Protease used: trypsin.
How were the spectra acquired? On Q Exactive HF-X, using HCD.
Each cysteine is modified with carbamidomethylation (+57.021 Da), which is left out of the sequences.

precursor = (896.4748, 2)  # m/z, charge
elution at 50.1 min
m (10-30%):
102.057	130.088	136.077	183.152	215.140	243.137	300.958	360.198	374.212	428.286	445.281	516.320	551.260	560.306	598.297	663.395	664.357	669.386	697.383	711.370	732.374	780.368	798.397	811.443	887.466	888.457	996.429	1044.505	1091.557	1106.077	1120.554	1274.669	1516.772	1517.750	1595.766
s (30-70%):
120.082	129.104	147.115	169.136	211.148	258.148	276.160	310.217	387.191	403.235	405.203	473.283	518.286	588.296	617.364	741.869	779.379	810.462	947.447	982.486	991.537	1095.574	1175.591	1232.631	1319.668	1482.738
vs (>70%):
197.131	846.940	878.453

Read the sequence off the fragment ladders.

Precursor m/z = 896.4748, charge = 2+, neutral mass = 1790.935 Da.

y series, C-terminal end first, starting from the mass of water plus a proton (19.018):
y1 147.115: +128.097 = K
y2 276.160: +129.045 = E
y3 405.203: +129.043 = E
y4 518.286: +113.083 = L/I
y5 617.364: +99.078 = V
y? 982.486: +365.122 = an unassigned stretch
y? 1095.574: +113.088 = L/I
y? 1232.631: +137.057 = H
y? 1319.668: +87.037 = S
y? 1482.738: +163.070 = Y
Final y -> MH+: 309.20 = an unassigned stretch

Take a proton (1.007) as the start and read the b series from the N-terminus:
b2 197.131: +196.124 = possibly P + V (order not shown)
b3 310.217: +113.086 = L/I
b4 473.283: +163.066 = Y
b6 697.383: +224.100 = possibly H + S (order not shown)
b7 810.462: +113.079 = L/I
b? 1175.591: +365.129 = an unassigned stretch
b? 1274.669: +99.078 = V

The steps fix <196.124>LYSHL<365.129>VLEEK, where a mass stands for residues that they leave open. Each L may be isoleucine.

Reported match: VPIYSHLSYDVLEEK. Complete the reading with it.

VP weighs 196.121, for the gap of 196.124.
SYD weighs 365.122, for the gap of 365.129.
The peptide's calculated mass is 1790.909 Da.

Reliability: secure, 99%
Peak identities:
102.057  imm E
129.104  y1-H2O
130.088  y1-NH3
136.077  imm Y
147.115  y1
169.136  a2
183.152  int. PI-CO
197.131  b2
211.148  int. PI
215.140  int. LE-CO
243.137  int. LE
258.148  y2-H2O
276.160  y2
310.217  b3
374.212  int. PIY
387.191  y3-H2O
405.203  y3
473.283  b4
518.286  y4
588.296  b10++
617.364  y5
669.386  a6
697.383  b6
741.869  y12++
810.462  b7
846.940  y14++
887.466  prec-H2O++
982.486  y8
1095.574  y9
1175.591  b10
1232.631  y10
1274.669  b11
1319.668  y11
1482.738  y12
1516.772  b13